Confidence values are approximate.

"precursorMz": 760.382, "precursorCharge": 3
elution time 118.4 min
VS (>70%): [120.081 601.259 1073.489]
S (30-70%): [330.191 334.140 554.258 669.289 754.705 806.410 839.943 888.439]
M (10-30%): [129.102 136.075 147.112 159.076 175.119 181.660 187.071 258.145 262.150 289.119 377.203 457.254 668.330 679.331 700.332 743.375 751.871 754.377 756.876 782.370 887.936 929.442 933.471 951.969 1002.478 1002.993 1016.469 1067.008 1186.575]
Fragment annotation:
147.112,y1
377.203,y3
668.330,y5
839.943,y14++
601.259,b5
700.332,b6
756.876,b13++
806.410,b14++
887.936,b15++
951.969,b16++
1002.478,b17++
1067.008,b18++
129.102,y1-H2O
258.145,y2-H2O
888.439,y15-H2O++
754.377,p-H2O+++
754.705,p-NH3+++
159.076,internal-AD-CO
187.071,internal-AD
136.075,immonium Y
Best candidate: REEADVRNQAETLVYQTEK (0.90)
Mods: none | Chemical formula: C95H155N29O36 | Matched intensity: 47% | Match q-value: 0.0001 | Protein match: Chaperone protein DnaK (dnaK, P9WMJ9) | Position in protein: 504-522

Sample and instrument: Sample from Mycobacterium tuberculosis H37Rv. Digestion enzyme: trypsin. The instrument used was Orbitrap Eclipse.